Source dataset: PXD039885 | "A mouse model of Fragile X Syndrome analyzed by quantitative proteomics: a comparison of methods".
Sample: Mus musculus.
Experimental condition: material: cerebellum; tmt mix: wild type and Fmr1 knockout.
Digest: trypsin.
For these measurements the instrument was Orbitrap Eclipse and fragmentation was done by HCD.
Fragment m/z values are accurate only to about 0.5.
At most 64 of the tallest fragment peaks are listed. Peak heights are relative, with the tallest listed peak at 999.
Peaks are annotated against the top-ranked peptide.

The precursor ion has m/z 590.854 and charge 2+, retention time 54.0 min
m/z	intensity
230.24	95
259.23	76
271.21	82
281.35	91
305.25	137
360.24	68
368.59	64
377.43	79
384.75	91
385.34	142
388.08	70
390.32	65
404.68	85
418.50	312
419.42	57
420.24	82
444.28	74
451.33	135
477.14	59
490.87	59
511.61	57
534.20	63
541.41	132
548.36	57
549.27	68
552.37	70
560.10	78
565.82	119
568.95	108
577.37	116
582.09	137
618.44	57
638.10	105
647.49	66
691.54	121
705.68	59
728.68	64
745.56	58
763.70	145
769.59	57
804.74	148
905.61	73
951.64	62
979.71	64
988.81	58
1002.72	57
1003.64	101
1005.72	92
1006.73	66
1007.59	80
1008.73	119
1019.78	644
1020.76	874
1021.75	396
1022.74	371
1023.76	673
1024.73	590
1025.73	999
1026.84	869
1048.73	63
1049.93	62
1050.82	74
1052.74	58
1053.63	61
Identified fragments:
| m/z | ion |
|---|---|
| 259.23 | y2-NH3 |
| 377.43 | y3 |
| 390.32 | a1 |
| 418.50 | b1 |
| 419.42 | b1 iso1 |
| 577.37 | y5 |
| 582.09 | p-H2O^2 |
| 691.54 | b3 |
| 745.56 | y6-H2O |
| 763.70 | y6 |
| 804.74 | b4 |
| 905.61 | b5 |
| 988.81 | b6-H2O |
Candidate: [TMTpro]-LWSLTTR, 90%
Chemical formula: C48[13C]7H90N12[15N]2O14
Intensity explained: 14%
Backbone bonds with an ion: 5 of 6
Taxon: Mus musculus
Observed mass: 1179.693 Da
Order not shown by the fragments: T6-R7